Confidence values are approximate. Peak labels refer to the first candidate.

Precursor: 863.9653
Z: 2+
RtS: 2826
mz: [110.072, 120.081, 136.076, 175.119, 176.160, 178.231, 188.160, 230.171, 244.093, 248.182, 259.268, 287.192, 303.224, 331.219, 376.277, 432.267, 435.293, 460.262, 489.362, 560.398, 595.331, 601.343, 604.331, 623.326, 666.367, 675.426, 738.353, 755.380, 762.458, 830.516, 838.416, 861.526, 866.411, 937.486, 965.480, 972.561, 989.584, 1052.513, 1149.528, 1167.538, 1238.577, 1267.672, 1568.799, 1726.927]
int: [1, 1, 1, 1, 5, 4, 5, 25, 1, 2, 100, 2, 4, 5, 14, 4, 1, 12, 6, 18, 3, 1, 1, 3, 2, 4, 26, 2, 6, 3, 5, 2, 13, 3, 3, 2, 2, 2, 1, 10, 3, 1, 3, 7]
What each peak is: 376.277 (y1) | 489.362 (y2) | 560.398 (y3) | 675.426 (y4) | 762.458 (y5) | 861.526 (y6) | 989.584 (y7) | 1267.672 (y9) | 331.219 (b1) | 460.262 (b2) | 623.326 (b3) | 738.353 (b4) | 866.411 (b5) | 965.480 (b6) | 1052.513 (b7) | 1167.538 (b8) | 1238.577 (b9) | 972.561 (y7-NH3) | 1149.528 (b8-H2O) | 303.224 (a1) | 432.267 (a2) | 595.331 (a3) | 838.416 (a5) | 937.486 (a6) | 1726.927 (precursor) | 244.093 (int(DQ)) | 136.076 (imm(Y)) | 230.171 (cleaved tag)
ID: [+229.1629]-TEYDQVSDALK[+229.1629]
Confidence in the match: very high, 99%
Modified residues: a TMT 6/10/11-plex tag on the N-terminus and a TMT 6/10/11-plex tag on K11 | Formula: C70[13C]8H125N15[15N]2O26 | Calculated monoisotopic mass: 1725.9191 Da | Precursor error: -1.8 ppm | Explained intensity: 58% | Backbone bonds with an ion: 10 of 10 | Source protein: Stage IV sporulation protein A (spoIVA, P35149) | Position in protein: 348-358 | Measured neutral mass: 1725.916 Da

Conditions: Sample from Bacillus subtilis PY79. Conditions of this sample: strain: PY79; material: mature spores; extract: high pH reversed-phase peptide fraction; fraction: 1. enzyme=trypsin. Spectra from Orbitrap Fusion.